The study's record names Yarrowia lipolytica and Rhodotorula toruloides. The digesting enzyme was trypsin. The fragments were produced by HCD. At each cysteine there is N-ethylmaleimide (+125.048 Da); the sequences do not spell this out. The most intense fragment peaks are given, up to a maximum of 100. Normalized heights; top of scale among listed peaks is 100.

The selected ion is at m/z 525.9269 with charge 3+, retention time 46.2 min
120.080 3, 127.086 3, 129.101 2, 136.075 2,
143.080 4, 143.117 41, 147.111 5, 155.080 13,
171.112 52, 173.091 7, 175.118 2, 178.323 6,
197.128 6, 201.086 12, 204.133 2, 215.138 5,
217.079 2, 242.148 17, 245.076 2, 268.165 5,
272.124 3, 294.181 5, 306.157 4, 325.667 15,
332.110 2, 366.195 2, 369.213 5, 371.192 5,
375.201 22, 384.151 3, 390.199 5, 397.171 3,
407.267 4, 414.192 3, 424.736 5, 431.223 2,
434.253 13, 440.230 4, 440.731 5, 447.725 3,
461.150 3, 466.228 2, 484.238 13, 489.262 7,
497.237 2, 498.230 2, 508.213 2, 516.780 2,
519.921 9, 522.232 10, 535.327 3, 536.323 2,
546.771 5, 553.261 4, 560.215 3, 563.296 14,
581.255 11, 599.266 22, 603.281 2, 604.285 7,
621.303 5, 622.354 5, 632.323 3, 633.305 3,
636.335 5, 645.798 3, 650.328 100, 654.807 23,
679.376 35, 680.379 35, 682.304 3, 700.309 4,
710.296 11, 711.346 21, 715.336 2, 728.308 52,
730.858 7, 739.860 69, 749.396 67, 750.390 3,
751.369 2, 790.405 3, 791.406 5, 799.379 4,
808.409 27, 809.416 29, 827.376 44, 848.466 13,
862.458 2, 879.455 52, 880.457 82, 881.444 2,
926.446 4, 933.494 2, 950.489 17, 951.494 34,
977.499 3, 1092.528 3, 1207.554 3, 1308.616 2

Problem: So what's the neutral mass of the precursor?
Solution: The value is 1574.759 Da, the product of (m/z − 1.00728) and 3.

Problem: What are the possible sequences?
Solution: PGLTDDEVVSEMRK
ID confidence: very high, 99%

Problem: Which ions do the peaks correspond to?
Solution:
a2	127.09
y1-H2O	129.10
GL-CO internal	143.12
y1	147.11
b2	155.08
GL internal	171.11
LT-H2O internal	197.13
LT internal	215.14
TD internal	217.08
DE internal	245.08
b3	268.17
y5++	325.67
TDD internal	332.11
y6-H2O++	366.20
b4	369.21
y6++	375.20
y7++	424.74
y3	434.25
TDDE internal	461.15
b5-H2O	466.23
b5	484.24
y8++	489.26
precursor-H2O+++	519.92
y9++	546.77
y4	563.30
b6-H2O	581.26
b6	599.27
y10++	604.29
y5-H2O	632.32
y5-NH3	633.31
y11-H2O++	645.80
y5	650.33
y11++	654.81
a7	700.31
b7-H2O	710.30
y12++	711.35
b13++	715.34
b7	728.31
y13-H2O++	730.86
y13++	739.86
y6	749.40
a8	799.38
b8	827.38
y7	848.47
b9	926.45
y8	977.50
y9	1092.53
y10	1207.55
y11	1308.62

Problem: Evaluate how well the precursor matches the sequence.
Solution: The error is -1.4 ppm, given a calculated m/z of 525.9276.

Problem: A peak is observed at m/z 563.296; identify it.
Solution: Assignment for m/z 563.296: y4, i.e. the last 4 residues (EMRK), charge 1+.

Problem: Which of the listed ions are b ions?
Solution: b2, b3, b4, b5, b6, b7, b8, b9 and b13.

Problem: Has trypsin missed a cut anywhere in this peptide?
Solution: 1; cleavage was missed after R13.